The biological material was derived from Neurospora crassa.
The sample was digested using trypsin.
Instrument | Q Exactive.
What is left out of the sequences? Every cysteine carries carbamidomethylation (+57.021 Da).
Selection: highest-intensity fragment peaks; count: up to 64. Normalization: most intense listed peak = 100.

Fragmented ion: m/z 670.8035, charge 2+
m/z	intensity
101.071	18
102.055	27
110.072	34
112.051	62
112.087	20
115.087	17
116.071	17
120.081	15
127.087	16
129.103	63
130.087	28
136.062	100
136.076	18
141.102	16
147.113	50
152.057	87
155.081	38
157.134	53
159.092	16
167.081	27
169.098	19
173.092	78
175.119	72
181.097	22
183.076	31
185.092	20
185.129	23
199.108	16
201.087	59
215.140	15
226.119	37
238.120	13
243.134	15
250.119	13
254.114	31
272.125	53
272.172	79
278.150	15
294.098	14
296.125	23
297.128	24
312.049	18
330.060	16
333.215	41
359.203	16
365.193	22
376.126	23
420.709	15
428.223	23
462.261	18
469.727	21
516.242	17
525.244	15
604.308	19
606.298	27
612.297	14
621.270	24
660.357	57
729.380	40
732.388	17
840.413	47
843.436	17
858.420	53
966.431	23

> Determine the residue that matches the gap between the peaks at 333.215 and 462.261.
With a residue mass of 129.043, glutamate (E) matches the gap of 129.046.

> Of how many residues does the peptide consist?
The peptide has 12 residues.

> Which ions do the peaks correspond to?
y1 = 147.113 | y3 = 333.215 | y4 = 462.261 | y6 = 660.357 | b2 = 201.087 | b3 = 272.125 | y1-H2O = 129.103 | y1-NH3 = 130.087 | y7-H3PO4 = 729.380 | y7-H3PO4++ = 365.193 | y8-H3PO4 = 858.420 | b2-H2O = 183.076 | b3-H2O = 254.114 | a1 = 102.055 | a2 = 173.092

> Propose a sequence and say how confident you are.
EAALES[+79.9663]PTESVK
ID confidence: 0.99

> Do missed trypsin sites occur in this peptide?
No missed sites.

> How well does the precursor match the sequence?
Since the calculated m/z is 670.8027, the error works out to +1.2 ppm.

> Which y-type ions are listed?
y1, y3, y4 and y6.